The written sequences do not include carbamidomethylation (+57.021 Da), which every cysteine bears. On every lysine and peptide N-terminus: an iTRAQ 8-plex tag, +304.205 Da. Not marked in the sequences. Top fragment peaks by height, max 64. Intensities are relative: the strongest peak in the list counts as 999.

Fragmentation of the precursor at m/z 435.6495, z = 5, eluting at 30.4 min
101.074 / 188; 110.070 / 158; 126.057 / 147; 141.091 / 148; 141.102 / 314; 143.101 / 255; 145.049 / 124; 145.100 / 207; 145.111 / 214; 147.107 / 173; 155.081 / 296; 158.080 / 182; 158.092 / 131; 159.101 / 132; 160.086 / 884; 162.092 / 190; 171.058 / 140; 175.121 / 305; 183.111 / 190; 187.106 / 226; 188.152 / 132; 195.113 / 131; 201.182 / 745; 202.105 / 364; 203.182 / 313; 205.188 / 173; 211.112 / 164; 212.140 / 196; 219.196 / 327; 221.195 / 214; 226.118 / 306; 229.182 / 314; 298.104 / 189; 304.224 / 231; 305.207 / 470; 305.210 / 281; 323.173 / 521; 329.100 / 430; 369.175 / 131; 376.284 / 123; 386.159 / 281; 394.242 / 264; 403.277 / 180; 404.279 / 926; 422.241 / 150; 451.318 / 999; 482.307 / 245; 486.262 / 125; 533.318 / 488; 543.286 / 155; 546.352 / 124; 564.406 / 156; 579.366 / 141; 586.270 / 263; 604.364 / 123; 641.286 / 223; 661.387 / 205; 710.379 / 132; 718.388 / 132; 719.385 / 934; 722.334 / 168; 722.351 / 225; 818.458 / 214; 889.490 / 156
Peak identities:
451.318: y1 +K
564.406: y2 +L
404.279: b1 +V
533.318: b2 +E
604.364: b3 +A
719.385: b4 +D
818.458: b5 +V
889.490: b6 +A
376.284: a1
323.173: int. PPQ
422.241: int. PPQV
305.210: cleaved tag
ID: VEADVAPPQVQGDLK, probability 99%
Mods: only the fixed ones
Elemental formula: C82[13C]14H160N24[15N]2O30
Precursor mass error: -4.3 ppm
Bonds covered: 8 of 14
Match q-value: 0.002
Protein's organism: Mus musculus
Stretches of unproven order: P7-D13

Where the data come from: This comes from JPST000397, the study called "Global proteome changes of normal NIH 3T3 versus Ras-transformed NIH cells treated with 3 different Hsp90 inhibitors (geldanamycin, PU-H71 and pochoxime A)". The origin of the sample is Mus musculus. Experimental condition: material: cultured fibroblast cells; time: 24 h treatment; medium: DMEM with 10% fetal bovine serum; mixed in run: normal NIH-3T3 and Ras-transformed NIH-3T3 cells treated with vehicle (DMSO), geldanamycin, PU-H71 or pochoxime A. The enzyme used for digestion was trypsin. The peptides were measured on TripleTOF 5600.